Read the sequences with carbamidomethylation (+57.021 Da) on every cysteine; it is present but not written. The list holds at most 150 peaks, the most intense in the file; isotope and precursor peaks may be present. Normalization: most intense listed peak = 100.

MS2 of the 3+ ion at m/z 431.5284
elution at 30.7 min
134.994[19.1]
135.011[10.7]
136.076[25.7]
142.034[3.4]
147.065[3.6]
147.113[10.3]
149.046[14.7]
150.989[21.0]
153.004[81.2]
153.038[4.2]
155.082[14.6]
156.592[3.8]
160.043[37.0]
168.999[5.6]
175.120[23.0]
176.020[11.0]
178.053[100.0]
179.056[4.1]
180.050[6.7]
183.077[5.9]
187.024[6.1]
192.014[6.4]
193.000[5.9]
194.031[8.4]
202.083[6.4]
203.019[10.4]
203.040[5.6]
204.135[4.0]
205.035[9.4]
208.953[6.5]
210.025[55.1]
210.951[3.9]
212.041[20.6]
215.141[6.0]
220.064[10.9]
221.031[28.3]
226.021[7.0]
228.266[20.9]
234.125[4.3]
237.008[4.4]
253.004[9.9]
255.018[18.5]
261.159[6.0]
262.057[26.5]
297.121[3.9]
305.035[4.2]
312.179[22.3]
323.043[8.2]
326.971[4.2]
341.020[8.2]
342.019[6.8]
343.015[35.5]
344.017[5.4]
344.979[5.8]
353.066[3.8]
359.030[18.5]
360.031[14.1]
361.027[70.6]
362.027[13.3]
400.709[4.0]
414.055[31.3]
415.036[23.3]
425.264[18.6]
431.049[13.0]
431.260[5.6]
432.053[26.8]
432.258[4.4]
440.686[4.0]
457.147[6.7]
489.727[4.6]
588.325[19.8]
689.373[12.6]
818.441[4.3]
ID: QADCETYLHR, 0.90
Elemental formula: C53H81N17O19S
Share of listed intensity explained: 14%
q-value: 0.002
Observed mass: 1291.563 Da
Order taken from the database: Q1-D3, C4-E5
Fragment matches: 136.076 [immonium Y] | 156.592 [y2 2+] | 175.120 [y1] | 183.077 [b2-NH3] | 297.121 [b3-H2O] | 312.179 [y2] | 400.709 [y6-H2O 2+] | 425.264 [y3] | 457.147 [b4-H2O] | 489.727 [y7 2+] | 588.325 [y4] | 689.373 [y5]

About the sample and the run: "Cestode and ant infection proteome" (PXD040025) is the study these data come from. Sample: Temnothorax nylanderi. Protein digestion was performed with trypsin. MS/MS on Q Exactive HF, fragmentation by HCD.